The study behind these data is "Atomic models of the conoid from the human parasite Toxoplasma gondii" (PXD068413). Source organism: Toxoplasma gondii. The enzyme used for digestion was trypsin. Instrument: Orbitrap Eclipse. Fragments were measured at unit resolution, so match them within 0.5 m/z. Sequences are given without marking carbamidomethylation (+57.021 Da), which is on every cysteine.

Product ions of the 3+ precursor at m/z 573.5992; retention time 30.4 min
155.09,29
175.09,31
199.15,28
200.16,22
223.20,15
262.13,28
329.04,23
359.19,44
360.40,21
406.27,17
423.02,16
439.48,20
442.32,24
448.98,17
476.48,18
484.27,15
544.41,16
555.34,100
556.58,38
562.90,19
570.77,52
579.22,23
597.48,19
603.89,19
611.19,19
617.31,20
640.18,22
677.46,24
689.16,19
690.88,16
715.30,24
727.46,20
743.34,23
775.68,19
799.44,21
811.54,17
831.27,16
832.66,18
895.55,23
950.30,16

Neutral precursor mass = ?
1717.776 Da, where the mass equals 3 times (m/z − 1.00728).

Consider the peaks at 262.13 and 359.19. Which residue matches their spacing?
Spacing 97.06 -> proline (P), residue mass 97.05.

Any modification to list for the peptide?
Yes, this peptide carries oxidation on M8.

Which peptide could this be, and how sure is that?
1) AQELATQM(+15.99)DCPVPSR (very strong)

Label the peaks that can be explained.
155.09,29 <unassigned>
175.09,31 <y(1)>
199.15,28 <unassigned>
200.16,22 <unassigned>
223.20,15 <unassigned>
262.13,28 <y(2)>
329.04,23 <b(3)>
359.19,44 <y(3)>
360.40,21 <unassigned>
406.27,17 <unassigned>
423.02,16 <unassigned>
439.48,20 <unassigned>
442.32,24 <b(4)>
448.98,17 <unassigned>
476.48,18 <unassigned>
484.27,15 <unassigned>
544.41,16 <y(9)-H2O++>
555.34,100 <y(5)>
556.58,38 <unassigned>
562.90,19 <unassigned>
570.77,52 <unassigned>
579.22,23 <unassigned>
597.48,19 <unassigned>
603.89,19 <y(10)++>
611.19,19 <unassigned>
617.31,20 <unassigned>
640.18,22 <unassigned>
677.46,24 <unassigned>
689.16,19 <unassigned>
690.88,16 <unassigned>
715.30,24 <y(6)>
727.46,20 <unassigned>
743.34,23 <unassigned>
775.68,19 <unassigned>
799.44,21 <unassigned>
811.54,17 <unassigned>
831.27,16 <unassigned>
832.66,18 <unassigned>
895.55,23 <unassigned>
950.30,16 <unassigned>

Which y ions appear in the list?
y1, y2, y3, y5, y6 and y10.

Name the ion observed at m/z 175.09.
m/z 175.09 is identified as y(1), representing the last residue (R), charge 1+.